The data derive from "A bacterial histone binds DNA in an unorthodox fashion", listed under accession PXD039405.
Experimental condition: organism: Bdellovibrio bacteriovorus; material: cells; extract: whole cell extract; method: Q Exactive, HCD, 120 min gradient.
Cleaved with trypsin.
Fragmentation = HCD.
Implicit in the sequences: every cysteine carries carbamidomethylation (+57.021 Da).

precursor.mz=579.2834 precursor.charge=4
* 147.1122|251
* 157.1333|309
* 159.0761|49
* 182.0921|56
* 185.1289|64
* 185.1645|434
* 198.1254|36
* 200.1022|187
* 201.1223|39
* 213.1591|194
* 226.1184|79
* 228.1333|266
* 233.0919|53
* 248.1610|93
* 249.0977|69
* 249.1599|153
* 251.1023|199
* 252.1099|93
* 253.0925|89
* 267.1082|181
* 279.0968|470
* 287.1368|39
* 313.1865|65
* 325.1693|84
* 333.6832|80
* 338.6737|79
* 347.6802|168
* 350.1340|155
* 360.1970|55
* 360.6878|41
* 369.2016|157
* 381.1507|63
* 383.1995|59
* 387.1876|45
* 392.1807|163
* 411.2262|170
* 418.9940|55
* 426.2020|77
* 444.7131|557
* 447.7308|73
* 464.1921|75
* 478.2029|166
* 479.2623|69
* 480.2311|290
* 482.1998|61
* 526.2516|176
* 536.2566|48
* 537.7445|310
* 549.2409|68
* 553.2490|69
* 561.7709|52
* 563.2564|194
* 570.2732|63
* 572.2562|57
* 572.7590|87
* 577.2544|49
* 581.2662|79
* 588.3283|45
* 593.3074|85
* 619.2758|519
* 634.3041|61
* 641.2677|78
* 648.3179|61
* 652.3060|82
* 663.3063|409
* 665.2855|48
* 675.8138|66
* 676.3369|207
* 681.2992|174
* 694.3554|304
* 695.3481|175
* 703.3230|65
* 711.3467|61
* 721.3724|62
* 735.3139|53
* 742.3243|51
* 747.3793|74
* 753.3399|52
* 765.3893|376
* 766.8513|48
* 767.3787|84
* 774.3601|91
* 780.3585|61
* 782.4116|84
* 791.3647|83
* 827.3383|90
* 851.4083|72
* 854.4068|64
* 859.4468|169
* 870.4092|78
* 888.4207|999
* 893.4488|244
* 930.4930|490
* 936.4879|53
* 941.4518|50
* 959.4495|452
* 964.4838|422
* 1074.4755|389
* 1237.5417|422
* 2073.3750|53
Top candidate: IVEHNTAQAIYDAPQHDYTK - high
Chemical formula: C102H152N28O34; Share of listed intensity explained: 72%; From protein: ABC transporter ATP-binding protein (B9G79_12630, A0A1Z3NA97); Species: Bdellovibrio bacteriovorus; Neutral mass: 2313.104 Da
Peak assignments: 147.1122 -> y1 | 157.1333 -> AI-CO internal | 185.1289 -> AI internal | 185.1645 -> a2 | 198.1254 -> PQ-CO internal | 200.1022 -> AQ internal | 213.1591 -> b2 | 226.1184 -> PQ internal | 248.1610 -> y2 | 249.0977 -> EH-H2O internal | 251.1023 -> YD-CO internal | 252.1099 -> HN internal | 253.0925 -> HD internal | 267.1082 -> EH internal | 279.0968 -> YD internal | 287.1368 -> NTA internal | 313.1865 -> QAI internal | 338.6737 -> b6-H2O++ | 347.6802 -> b6++ | 350.1340 -> YDA internal | 381.1507 -> EHN internal | 383.1995 -> b7++ | 387.1876 -> y6-H2O++ | 392.1807 -> IYD internal | 411.2262 -> y3 | 444.7131 -> y7++ | 478.2029 -> PQHD internal | 479.2623 -> b4 | 480.2311 -> y8++ | 482.1998 -> EHNT internal | 526.2516 -> y4 | 537.7445 -> y9++ | 593.3074 -> b5 | 619.2758 -> y10++ | 641.2677 -> PQHDY internal | 663.3063 -> y5 | 675.8138 -> y11++ | 676.3369 -> b6-H2O | 694.3554 -> b6 | 711.3467 -> y12++ | 747.3793 -> b7-H2O | 765.3893 -> b7 | 766.8513 -> y13-NH3++ | 791.3647 -> y6 | 870.4092 -> y7-H2O | 888.4207 -> y7 | 893.4488 -> b8 | 936.4879 -> a9 | 941.4518 -> y8-H2O | 959.4495 -> y8 | 964.4838 -> b9 | 1074.4755 -> y9 | 1237.5417 -> y10